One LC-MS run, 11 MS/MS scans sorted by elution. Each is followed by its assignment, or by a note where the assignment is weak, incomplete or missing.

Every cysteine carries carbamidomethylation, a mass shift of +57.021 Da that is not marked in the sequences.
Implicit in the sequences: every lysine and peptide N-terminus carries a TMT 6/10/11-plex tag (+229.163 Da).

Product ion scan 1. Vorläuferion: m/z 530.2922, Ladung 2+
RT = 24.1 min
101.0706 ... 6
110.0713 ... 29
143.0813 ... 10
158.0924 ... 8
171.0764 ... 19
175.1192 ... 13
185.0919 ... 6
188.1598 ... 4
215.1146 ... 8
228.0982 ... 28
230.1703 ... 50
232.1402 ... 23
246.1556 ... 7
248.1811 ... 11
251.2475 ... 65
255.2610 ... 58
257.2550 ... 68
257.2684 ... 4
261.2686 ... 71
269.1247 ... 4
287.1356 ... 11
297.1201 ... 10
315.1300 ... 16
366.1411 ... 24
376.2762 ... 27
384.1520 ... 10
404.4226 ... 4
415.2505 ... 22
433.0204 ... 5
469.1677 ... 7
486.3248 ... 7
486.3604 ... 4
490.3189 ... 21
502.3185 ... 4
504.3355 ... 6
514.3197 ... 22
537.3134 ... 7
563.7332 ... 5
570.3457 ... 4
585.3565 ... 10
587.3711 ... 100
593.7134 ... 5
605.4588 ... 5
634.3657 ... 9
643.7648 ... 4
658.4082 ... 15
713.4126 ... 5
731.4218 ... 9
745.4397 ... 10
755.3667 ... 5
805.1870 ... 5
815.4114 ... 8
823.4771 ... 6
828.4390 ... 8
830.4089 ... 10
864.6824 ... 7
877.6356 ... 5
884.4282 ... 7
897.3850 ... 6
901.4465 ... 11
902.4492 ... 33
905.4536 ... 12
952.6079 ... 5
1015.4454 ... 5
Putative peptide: GGAVAQDGR
ID confidence: very likely, 85%
Runners-up: none of these - long shot, 15%
Mass error: +2.5 ppm
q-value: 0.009
Fragment assignments:
imm. Q	101.07
y1-NH3	158.09
y1	175.12
y2-NH3	215.11
whole tag	230.17
y2	232.14
b3	415.25
a4	486.32
b4	514.32
b5	585.36
b6	713.41
b7	828.44

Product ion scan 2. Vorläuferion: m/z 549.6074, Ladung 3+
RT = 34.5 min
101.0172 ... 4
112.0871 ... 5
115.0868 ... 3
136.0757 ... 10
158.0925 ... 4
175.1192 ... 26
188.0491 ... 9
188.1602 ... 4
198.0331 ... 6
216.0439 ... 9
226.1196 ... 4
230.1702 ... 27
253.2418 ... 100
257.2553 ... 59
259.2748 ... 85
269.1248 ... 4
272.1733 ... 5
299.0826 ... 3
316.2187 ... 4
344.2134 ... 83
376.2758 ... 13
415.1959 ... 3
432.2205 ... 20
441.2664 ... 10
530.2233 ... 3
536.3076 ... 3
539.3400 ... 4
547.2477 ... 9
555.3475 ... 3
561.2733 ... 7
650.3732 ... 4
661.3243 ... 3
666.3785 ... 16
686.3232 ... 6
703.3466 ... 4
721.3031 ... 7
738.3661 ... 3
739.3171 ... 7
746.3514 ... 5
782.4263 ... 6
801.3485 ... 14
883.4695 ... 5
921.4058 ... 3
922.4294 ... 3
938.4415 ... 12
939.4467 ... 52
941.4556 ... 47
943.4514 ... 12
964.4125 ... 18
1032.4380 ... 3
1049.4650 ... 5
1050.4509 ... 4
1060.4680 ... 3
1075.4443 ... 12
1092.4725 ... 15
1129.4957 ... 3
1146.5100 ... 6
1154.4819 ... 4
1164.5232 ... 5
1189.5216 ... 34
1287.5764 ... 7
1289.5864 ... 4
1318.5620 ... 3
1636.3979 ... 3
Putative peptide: GGPPQYDRDQER
ID confidence: near certain, 99%
Mass error: -0.5 ppm
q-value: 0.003
Fragment assignments:
imm. R-NH3	112.09
imm. Y	136.08
y1-NH3	158.09
y1	175.12
whole tag	230.17
a2	316.22
b2	344.21
y3-NH3	415.20
y3	432.22
b3	441.27
y4-NH3	530.22
y4	547.25
b5	666.38
y5-NH3	686.32
y5	703.35
y6-NH3	801.35
y7-NH3	964.41
y8-NH3	1092.47
y9-NH3	1189.52

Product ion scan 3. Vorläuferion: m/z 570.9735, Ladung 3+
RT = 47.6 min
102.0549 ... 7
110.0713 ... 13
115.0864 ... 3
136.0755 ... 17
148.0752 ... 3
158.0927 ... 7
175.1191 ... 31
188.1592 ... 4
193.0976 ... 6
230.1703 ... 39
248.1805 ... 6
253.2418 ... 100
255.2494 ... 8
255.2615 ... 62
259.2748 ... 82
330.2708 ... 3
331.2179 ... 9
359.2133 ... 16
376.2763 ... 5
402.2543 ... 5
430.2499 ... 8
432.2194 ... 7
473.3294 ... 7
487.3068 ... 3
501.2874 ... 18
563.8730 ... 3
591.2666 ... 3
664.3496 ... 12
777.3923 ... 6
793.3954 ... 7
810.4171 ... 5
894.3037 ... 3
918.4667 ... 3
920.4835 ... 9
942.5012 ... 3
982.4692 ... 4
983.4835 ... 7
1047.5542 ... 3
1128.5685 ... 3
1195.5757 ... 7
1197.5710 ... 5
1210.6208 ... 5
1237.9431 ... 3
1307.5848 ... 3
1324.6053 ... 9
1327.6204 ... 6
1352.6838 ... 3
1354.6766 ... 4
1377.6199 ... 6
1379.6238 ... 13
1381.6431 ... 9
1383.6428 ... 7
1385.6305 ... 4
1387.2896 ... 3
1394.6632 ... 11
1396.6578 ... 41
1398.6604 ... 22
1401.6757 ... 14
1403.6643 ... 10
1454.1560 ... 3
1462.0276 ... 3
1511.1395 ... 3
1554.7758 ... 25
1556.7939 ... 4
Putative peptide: EAAYEKEQER
ID confidence: near certain, 99%
Mass error: -0.2 ppm
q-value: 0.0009
Fragment assignments:
imm. E	102.05
imm. Y	136.08
y1-NH3	158.09
y1	175.12
whole tag	230.17
a1	331.22
b1	359.21
a2	402.25
b2	430.25
y3	432.22
b3	501.29
b4	664.35
b5	793.40
y6	1047.55
y7	1210.62

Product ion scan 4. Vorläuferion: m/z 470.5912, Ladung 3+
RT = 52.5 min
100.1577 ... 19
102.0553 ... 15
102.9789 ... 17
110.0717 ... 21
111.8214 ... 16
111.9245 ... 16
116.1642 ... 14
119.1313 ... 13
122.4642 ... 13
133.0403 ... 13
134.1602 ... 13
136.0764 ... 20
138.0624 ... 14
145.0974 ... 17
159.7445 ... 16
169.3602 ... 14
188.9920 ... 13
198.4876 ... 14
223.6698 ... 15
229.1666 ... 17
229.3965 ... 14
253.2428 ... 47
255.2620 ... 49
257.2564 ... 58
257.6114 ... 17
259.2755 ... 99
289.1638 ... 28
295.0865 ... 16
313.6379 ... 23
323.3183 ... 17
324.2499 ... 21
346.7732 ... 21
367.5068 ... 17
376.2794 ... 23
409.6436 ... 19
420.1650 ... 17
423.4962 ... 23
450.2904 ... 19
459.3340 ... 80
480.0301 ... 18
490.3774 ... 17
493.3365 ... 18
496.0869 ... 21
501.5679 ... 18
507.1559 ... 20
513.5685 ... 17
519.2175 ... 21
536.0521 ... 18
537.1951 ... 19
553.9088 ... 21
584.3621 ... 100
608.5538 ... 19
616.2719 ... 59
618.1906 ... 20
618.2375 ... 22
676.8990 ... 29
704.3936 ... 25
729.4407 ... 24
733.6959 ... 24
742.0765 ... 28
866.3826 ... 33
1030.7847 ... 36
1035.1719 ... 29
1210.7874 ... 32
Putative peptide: unknown

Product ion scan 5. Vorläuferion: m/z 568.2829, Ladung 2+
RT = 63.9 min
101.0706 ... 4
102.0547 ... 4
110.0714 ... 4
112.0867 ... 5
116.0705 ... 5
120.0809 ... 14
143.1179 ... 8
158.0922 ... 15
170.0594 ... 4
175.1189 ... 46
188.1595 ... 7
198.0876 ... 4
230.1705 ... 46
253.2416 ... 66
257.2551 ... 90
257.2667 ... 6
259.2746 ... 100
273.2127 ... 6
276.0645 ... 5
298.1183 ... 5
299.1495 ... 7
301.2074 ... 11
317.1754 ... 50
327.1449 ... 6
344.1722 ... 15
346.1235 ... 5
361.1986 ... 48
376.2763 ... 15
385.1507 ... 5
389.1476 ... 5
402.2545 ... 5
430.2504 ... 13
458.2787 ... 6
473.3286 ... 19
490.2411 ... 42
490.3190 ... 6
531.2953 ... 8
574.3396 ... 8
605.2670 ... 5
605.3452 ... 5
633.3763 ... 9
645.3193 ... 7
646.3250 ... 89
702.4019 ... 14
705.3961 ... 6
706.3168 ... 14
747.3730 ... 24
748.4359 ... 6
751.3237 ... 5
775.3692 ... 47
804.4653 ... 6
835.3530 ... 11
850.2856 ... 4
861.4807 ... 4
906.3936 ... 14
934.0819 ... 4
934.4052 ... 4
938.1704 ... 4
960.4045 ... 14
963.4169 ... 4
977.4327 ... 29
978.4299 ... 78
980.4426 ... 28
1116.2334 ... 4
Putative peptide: AETDEWR
ID confidence: near certain, 99%
Mass error: +0.4 ppm
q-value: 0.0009
Fragment assignments:
imm. E	102.05
imm. R-NH3	112.09
y1-NH3	158.09
y1	175.12
whole tag	230.17
a1	273.21
b1	301.21
y2-NH3	344.17
ETD internal	346.12
y2	361.20
a2	402.25
b2	430.25
y3	490.24
b3	531.30
y4	605.27
b4	646.33
y5	706.32
a5	747.37
b5	775.37
y6	835.35

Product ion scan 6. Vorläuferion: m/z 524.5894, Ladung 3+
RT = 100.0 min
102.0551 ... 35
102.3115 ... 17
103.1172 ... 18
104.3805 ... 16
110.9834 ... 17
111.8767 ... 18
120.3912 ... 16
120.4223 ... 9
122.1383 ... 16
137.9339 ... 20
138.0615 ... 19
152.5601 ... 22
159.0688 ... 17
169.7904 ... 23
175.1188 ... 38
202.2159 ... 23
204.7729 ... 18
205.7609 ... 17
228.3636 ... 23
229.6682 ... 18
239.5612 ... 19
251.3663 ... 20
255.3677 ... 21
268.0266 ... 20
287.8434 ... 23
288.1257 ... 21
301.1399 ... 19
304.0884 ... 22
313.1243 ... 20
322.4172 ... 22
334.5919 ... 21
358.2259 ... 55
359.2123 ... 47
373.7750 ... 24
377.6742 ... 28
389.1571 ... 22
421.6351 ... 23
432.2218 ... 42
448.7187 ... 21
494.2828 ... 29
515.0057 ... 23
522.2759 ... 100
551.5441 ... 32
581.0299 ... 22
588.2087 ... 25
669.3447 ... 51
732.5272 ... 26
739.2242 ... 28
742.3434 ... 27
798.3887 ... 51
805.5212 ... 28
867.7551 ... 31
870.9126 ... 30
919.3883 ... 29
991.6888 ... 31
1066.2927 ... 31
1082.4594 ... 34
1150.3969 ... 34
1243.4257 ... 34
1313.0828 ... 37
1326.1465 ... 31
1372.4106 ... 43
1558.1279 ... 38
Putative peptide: EYFENVEQER
ID confidence: near certain, 98%
Mass error: -0.2 ppm
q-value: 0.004
Fragment assignments:
imm. E	102.06
y1	175.12
b1	359.21
y3	432.22
a2	494.28
b2	522.28
b3	669.34
b4	798.39

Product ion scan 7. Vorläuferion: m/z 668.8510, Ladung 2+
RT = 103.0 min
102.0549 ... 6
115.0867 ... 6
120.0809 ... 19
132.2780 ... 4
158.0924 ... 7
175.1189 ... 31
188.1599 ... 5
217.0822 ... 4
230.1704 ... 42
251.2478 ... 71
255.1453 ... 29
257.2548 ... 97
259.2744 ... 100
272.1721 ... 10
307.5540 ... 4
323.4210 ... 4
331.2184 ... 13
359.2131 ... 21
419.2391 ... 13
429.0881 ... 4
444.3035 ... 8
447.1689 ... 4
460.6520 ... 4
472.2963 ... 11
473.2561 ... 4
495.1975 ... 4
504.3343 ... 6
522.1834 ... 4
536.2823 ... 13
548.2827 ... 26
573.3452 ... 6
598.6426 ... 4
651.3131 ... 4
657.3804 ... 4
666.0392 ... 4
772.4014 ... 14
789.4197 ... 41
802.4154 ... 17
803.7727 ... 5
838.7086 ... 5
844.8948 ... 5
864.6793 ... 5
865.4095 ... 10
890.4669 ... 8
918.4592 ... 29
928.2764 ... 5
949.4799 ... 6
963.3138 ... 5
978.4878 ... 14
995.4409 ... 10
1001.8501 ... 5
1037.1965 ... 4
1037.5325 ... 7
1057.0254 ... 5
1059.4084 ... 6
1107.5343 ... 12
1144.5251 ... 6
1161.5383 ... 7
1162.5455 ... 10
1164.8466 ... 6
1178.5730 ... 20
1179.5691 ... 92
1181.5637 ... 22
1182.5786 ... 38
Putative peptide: EITTDEFPR
ID confidence: near certain, 99%
Mass error: +0.1 ppm
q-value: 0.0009
Fragment assignments:
imm. E	102.05
imm. F	120.08
y1-NH3	158.09
y1	175.12
whole tag	230.17
y2-NH3	255.15
y2	272.17
a1	331.22
b1	359.21
y3	419.24
a2	444.30
TTDE internal	447.17
b2	472.30
y4	548.28
b3	573.35
b5	789.42
y7	865.41
a6	890.47
b6	918.46
y8	978.49

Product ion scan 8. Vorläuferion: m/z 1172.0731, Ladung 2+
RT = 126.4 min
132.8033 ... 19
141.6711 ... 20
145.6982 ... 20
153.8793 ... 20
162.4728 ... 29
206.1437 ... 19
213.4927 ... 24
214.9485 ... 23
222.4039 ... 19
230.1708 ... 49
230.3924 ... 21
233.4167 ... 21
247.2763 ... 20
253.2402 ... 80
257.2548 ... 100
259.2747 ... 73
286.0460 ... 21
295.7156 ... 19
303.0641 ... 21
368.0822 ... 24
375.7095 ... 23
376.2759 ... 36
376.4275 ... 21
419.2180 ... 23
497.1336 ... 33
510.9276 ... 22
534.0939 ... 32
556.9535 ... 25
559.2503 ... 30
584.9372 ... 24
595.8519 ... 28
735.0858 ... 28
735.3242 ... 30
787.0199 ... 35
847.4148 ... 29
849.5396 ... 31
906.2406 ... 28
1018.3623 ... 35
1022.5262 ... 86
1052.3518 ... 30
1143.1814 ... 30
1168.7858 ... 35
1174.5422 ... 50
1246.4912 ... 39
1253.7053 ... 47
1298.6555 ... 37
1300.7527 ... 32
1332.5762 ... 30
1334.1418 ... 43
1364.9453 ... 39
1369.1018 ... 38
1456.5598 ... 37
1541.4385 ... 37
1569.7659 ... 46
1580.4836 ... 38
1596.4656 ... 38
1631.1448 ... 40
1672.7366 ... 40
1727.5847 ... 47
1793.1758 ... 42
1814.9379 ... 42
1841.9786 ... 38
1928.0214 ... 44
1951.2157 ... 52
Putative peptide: EGEASAGDVEFPEEGYAK
ID confidence: very likely, 90%
Mass error: -0.1 ppm
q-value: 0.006
Fragment assignments:
whole tag	230.17
y1	376.28
b10	1174.54
y9	1298.66
y12	1569.77

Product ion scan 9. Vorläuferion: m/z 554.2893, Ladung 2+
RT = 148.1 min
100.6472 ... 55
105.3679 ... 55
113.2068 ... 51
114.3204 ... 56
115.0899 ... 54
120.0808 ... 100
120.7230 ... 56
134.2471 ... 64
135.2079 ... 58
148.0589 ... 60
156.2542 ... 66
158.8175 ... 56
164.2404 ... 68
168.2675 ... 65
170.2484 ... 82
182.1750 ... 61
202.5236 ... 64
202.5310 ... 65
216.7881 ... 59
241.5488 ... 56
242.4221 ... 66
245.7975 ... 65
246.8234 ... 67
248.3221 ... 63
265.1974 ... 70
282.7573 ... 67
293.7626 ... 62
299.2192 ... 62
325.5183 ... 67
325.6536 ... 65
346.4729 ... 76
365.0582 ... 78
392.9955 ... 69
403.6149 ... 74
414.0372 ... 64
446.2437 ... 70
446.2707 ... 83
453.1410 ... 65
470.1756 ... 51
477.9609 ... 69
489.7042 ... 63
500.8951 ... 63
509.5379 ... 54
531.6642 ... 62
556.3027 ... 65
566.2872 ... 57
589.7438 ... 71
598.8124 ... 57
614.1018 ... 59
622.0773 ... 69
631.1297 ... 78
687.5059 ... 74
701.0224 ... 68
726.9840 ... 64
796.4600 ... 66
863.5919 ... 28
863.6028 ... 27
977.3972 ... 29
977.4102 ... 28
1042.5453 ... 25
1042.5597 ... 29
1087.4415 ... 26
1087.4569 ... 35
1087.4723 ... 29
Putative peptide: no reliable match

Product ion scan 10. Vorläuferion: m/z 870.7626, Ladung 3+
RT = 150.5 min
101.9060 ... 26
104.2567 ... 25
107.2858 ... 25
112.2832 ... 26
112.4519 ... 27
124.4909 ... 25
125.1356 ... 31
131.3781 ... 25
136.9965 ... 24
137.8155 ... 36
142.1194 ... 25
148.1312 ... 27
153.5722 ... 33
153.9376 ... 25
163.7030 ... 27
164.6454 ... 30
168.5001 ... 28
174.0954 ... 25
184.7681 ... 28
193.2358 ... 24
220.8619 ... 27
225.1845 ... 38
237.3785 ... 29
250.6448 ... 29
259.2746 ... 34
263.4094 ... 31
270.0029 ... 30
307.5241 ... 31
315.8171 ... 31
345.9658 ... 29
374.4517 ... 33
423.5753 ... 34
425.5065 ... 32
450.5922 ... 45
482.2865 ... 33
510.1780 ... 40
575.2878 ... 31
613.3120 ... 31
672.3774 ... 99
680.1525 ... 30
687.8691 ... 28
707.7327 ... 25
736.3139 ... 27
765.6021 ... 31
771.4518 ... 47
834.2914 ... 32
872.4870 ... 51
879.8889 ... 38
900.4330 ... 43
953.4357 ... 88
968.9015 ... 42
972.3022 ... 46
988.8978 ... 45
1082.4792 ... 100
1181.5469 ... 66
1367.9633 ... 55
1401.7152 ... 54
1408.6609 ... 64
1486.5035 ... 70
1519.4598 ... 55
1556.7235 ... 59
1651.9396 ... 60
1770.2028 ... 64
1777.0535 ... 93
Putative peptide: DVIDVTNESNLVEQTEYQER
ID confidence: very likely, 90%
Mass error: +0.0 ppm
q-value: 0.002
Fragment assignments:
b4	672.38
b5	771.45
b6	872.49
y7	953.44
y8	1082.48
y9	1181.55
y11	1408.66

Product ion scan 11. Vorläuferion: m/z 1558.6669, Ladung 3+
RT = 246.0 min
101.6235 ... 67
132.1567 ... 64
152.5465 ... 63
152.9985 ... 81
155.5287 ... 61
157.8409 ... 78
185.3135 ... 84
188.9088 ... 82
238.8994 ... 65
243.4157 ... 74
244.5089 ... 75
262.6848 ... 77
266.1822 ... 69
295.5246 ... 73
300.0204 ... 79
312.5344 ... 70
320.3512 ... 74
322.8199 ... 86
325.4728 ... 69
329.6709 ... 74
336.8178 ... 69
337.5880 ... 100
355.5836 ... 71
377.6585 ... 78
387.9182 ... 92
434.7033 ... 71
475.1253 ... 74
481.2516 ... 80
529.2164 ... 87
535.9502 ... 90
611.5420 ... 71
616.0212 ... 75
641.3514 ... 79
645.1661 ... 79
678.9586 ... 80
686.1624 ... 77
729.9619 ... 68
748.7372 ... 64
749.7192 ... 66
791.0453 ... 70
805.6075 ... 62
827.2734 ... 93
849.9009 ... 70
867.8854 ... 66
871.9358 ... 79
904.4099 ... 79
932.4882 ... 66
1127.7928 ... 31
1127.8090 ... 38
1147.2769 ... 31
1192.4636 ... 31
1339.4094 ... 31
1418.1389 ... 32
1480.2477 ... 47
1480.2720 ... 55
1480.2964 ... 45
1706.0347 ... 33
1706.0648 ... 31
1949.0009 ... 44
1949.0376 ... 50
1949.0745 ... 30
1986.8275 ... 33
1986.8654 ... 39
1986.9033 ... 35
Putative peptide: none found

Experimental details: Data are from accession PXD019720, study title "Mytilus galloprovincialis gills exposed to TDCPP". The sample derives from Mytilus galloprovincialis. Experimental condition: run type: fraction series; material: gills; mixed conditions: control, solvent control (acetone) and TDCPP 10 µg/L at 7 and 28 days; extract: high pH reversed-phase peptide fraction; fraction: fraction 1. Digestion was done with trypsin. The instrument in this experiment was LTQ Orbitrap Elite.